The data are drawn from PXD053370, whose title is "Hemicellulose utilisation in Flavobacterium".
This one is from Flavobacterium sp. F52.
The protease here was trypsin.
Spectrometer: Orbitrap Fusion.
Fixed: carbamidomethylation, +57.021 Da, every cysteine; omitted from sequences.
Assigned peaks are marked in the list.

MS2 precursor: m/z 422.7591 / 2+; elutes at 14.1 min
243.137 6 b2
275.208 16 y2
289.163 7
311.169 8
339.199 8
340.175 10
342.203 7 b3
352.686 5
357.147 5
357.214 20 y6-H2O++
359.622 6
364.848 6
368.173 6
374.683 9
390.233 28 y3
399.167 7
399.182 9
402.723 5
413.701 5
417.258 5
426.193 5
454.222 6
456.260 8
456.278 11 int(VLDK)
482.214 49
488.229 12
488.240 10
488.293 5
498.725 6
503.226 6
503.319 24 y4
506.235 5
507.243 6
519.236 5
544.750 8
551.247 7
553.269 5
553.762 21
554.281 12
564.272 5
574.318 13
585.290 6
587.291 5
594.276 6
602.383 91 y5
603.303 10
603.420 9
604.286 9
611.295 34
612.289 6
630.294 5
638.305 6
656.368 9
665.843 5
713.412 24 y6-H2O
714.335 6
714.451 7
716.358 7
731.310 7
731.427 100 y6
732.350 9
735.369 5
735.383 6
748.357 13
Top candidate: IEVLDKK
Estimated confidence: 0.95
Runners-up: none
Error: -3.5 ppm; Intensity explained: 41%; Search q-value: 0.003; Observed mass: 843.504 Da; Order taken from the database: none